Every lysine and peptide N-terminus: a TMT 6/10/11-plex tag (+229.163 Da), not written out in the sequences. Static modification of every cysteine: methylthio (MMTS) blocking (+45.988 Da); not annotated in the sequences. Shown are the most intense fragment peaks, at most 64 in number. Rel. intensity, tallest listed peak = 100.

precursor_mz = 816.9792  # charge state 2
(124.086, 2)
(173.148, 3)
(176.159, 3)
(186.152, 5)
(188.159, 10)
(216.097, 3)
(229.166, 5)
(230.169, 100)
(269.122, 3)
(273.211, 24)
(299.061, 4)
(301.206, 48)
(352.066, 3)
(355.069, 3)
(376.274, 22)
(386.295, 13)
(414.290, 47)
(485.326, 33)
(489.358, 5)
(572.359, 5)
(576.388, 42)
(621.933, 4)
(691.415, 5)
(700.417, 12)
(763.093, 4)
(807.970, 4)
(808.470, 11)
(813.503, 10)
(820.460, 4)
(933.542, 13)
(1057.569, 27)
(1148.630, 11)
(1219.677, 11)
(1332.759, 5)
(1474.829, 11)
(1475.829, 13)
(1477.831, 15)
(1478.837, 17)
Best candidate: ALASQLQ[Deamidated]DSLK
Probability correct: 0.99
Modifications: deamidation on Q7; Theoretical neutral mass: 1631.9500 Da; Intensity explained: 81%; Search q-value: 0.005; Stretches of unproven order: none
Peak identities: 216.097 [internal SQ], 230.169 [tag ion], 273.211 [a1], 301.206 [b1], 376.274 [y1], 386.295 [a2], 414.290 [b2], 485.326 [b3], 489.358 [y2], 572.359 [b4], 576.388 [y3], 691.415 [y4], 700.417 [b5], 807.970 [precursor-18(2+)], 808.470 [precursor-17(2+)], 813.503 [b6], 820.460 [y5], 933.542 [y6], 1057.569 [b8], 1148.630 [y8], 1219.677 [y9], 1332.759 [y10]

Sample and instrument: Organisms in this study: Mus musculus and Rattus norvegicus. Proteins were cut into peptides with trypsin. Tandem mass spectra were obtained on Q Exactive HF.